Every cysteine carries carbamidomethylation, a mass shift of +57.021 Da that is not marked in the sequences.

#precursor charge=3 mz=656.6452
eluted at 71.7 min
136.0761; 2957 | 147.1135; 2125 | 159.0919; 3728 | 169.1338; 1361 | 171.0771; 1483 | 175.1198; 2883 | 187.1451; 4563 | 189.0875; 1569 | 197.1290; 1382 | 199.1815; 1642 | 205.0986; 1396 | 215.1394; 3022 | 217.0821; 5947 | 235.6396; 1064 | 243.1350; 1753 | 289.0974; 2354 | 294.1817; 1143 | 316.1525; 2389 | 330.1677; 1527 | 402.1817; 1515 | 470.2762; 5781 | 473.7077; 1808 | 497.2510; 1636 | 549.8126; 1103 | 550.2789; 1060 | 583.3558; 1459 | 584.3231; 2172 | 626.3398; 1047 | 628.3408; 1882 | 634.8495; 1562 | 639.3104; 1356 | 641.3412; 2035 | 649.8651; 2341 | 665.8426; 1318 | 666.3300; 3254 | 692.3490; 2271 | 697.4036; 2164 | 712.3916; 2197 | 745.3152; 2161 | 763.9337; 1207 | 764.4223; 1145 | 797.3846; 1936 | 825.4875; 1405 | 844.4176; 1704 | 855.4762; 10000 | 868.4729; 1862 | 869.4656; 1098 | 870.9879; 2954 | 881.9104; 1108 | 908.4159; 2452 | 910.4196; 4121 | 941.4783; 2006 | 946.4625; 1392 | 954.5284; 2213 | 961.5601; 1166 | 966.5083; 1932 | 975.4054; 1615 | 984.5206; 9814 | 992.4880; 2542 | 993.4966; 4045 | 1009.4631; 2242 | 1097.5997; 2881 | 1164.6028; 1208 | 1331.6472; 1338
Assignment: CQLLDDLTTSEM[Oxidation]EQLR
Estimated probability: 0.90
Could also be: nothing close
Modifications: oxidation on M12; Precursor mass error: +8.2 ppm; Share of listed intensity explained: 14%; Backbone bonds with an ion: 7 of 15; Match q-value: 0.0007; Protein match: Ubiquitin carboxyl-terminal hydrolase 24 (USP24, Q9UPU5); Protein's organism: Homo sapiens; Residues whose order the peaks leave open: C1-Q2, L4-D6, L7-T8, S10-E11, M12-L15
Fragment assignments:
y1: 175.1198
y5: 692.3490
y7: 908.4159
y8: 1009.4631
b2: 289.0974
b3: 402.1817
b6: 745.3152
y5-CH4SO: 628.3408
y7-CH4SO: 844.4176
b4-H2O: 497.2510

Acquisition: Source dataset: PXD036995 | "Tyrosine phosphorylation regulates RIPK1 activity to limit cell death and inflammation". The sample originates from Homo sapiens. Recorded for this sample: strain: HEK293T; material: cells; genotype: overexpression of Flag-tagged human RIPK1; treatment: anti-Flag pull-down of Flag-RIPK1; extract: anti-Flag immunoprecipitate, in-gel tryptic digest. Digested with trypsin. How were the spectra acquired? On Orbitrap Fusion, using HCD.